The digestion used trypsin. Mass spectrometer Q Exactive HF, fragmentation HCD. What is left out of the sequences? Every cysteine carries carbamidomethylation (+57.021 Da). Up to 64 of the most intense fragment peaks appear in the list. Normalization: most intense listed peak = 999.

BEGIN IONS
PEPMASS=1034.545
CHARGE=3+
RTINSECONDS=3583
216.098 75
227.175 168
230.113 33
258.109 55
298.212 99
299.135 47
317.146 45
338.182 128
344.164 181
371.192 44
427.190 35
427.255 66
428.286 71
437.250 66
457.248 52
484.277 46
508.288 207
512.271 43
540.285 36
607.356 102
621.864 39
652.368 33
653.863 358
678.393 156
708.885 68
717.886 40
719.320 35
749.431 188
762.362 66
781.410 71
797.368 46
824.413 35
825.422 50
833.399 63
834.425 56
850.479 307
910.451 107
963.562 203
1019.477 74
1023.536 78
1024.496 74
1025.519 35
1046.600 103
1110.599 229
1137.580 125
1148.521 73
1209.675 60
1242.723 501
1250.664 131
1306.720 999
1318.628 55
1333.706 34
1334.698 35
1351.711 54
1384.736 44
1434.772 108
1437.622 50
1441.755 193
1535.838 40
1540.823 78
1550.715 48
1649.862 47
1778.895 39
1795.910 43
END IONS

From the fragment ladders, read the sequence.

Precursor record: m/z 1034.545 | charge 3+ | neutral mass 3100.613 Da.

y series, read from the C-terminus, beginning at water plus a proton (19.018):
y2 338.182: +319.164 = a gap that could be R + Y
y3 437.250: +99.068 = V
y4 508.288: +71.038 = A
y5 607.356: +99.068 = V
y6 678.393: +71.037 = A
y7 749.431: +71.038 = A
y8 850.479: +101.048 = T
y9 963.562: +113.083 = L/I
y10 1110.599: +147.037 = M(+15.99)
y11 1209.675: +99.076 = V
y12 1306.720: +97.045 = P
y13 1434.772: +128.052 = Q
y14 1535.838: +101.066 = T
y15 1649.862: +114.024 = N
From the last y ion up to MH+: 1451.76 = a gap, left open

b series read N-terminus first; origin at a proton (1.007):
b2 227.175: +226.168 = maybe L/I + L/I
b3 298.212: +71.037 = A
b4 427.255: +129.043 = E
b5 484.277: +57.022 = G
b7 652.368: +168.091 = a gap that could be A + P
b8 781.410: +129.042 = E
b9 910.451: +129.041 = E
b10 1023.536: +113.085 = L/I
b11 1137.580: +114.044 = N
b12 1250.664: +113.084 = L/I
b13 1351.711: +101.047 = T
b 1795.910: +444.199 = a gap, left open

Across the two ladders, b 1351.711 to the complement of y 1649.862: 101.05 = T

Sequence with mass gaps: {226.168}AEG{168.091}EELNLTTNTQPVM(+15.99)LTAAVAV{319.164}. Leu and Ile weigh the same, so both are written L.

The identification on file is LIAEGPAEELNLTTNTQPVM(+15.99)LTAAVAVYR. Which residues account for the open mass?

226.168 Da is LI, whose residues add up to 226.168.
168.091 Da is PA, whose residues add up to 168.090.
319.164 Da is YR, whose residues add up to 319.164.
The peptide's calculated mass is 3100.611 Da.

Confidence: very high, 99%
Annotation:
int(TN): 216.098
b2: 227.175
int(TQ): 230.113
int(AEG): 258.109
b3: 298.212
int(TTN-H2O): 299.135
int(TTN): 317.146
y2: 338.182
int(PVM(+15.99)): 344.164
int(IAEG): 371.192
b4: 427.255
y3: 437.250
int(PVM(+15.99)L): 457.248
b5: 484.277
y4: 508.288
y5: 607.356
y12-CH4SO++: 621.864
b7: 652.368
y12++: 653.863
y6: 678.393
y13-H2O++: 708.885
y13++: 717.886
y7: 749.431
b8: 781.410
y8: 850.479
b9: 910.451
y9: 963.562
b10: 1023.536
y10-CH4SO: 1046.600
y10: 1110.599
b11: 1137.580
y11: 1209.675
y12-CH4SO: 1242.723
b12: 1250.664
y12: 1306.720
b13-H2O: 1333.706
b13: 1351.711
y13: 1434.772
y14: 1535.838
y15: 1649.862
b17-NH3: 1778.895
b17: 1795.910